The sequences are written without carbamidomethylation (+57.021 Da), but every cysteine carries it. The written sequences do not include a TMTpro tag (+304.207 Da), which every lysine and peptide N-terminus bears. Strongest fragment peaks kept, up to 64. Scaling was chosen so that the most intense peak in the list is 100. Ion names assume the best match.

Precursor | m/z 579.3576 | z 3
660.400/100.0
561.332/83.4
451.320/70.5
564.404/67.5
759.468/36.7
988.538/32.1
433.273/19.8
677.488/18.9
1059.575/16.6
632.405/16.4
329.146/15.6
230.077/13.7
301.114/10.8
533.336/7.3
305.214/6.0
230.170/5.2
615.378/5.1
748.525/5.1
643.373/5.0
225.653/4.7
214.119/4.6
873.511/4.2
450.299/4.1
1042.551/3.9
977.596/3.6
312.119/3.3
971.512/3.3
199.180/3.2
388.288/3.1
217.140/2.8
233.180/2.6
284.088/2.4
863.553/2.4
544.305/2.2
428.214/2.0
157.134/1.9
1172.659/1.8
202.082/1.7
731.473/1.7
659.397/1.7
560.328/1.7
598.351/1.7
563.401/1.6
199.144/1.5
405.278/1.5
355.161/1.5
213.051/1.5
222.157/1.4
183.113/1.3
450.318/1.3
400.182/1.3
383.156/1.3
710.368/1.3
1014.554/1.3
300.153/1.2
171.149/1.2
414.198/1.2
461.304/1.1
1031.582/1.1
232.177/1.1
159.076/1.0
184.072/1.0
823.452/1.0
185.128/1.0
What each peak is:
- y1, 451.320
- y2, 564.404
- y3, 677.488
- y4, 748.525
- y5, 863.553
- y6, 977.596
- b1, 433.273
- b2, 561.332
- b3, 660.400
- b4, 759.468
- b5, 873.511
- b6, 988.538
- b7, 1059.575
- b8, 1172.659
- b2-NH3, 544.305
- b3-NH3, 643.373
- b6-NH3, 971.512
- b7-NH3, 1042.551
- a1, 405.278
- a2, 533.336
- a3, 632.405
- a4, 731.473
- a7, 1031.582
- internal-AL-CO, 157.134
- internal-VV-CO, 171.149
- internal-AL, 185.128
- internal-VV, 199.144
- internal-ND-CO, 202.082
- internal-VN, 214.119
- internal-ND, 230.077
- internal-DAL, 300.153
- internal-NDA, 301.114
- internal-VND, 329.146
- internal-VNDA, 400.182
- internal-NDAL, 414.198
- internal-VVND, 428.214
- intact tag, 305.214
Possible peptides:
#1 QQVVNDALLK (confident)
Formula: C65[13C]14H136N16[15N]4O22 | Calculated mass: 1735.0489 Da | Precursor error: +1.2 ppm | Source protein: ATP synthase peripheral stalk subunit OSCP, mitochondrial (ATP5PO, A0A9F2MVE1) | Position in protein: 88-97

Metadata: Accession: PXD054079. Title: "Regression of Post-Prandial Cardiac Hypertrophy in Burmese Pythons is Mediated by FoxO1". This one is from Python bivittatus. Sample details: material: heart ventricle tissue; mixed: pooled feeding timepoints (TMT multiplex). Protein digestion was performed with trypsin. Mass spectrometer: Q Exactive HF-X. Processing: isotope clusters collapsed and converted to charge 1; other peaks left as measured.